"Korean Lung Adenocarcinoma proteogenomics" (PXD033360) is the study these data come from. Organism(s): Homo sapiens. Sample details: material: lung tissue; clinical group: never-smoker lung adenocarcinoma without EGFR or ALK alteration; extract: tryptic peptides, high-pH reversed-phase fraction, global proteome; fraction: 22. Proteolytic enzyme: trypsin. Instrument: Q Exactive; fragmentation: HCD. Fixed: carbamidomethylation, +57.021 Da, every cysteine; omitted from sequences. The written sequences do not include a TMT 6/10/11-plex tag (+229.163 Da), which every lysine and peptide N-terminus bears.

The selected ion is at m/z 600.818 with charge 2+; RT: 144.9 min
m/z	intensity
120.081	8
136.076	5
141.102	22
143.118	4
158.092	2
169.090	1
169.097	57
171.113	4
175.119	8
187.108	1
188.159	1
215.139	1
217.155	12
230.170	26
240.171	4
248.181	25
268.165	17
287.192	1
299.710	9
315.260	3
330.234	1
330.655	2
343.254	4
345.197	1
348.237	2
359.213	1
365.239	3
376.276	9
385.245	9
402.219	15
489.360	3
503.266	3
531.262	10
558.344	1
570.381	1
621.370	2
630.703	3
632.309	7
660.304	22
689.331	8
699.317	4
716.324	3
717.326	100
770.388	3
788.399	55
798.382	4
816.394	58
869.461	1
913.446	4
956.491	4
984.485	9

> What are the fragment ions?
217.155 (y2); 385.245 (y4); 287.192 (b1); 402.219 (b2); 531.262 (b3); 660.304 (b4); 717.326 (b5); 816.394 (b6); 913.446 (b7); 984.485 (b8); 699.317 (b5-H2O); 798.382 (b6-H2O); 503.266 (a3); 632.309 (a4); 689.331 (a5); 788.399 (a6); 956.491 (a8); 141.102 (int. PA-CO); 143.118 (int. AV-CO); 169.097 (int. PA); 171.113 (int. AV); 268.165 (int. VPA); 230.170 (intact tag)

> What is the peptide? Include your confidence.
GDEEGVPAVV, 99%

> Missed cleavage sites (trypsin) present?
No site was missed.

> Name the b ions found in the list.
b1, b2, b3, b4, b5, b6, b7 and b8.

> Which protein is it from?
Plastin-2 (LCP1, P13796), residues 310 to 319.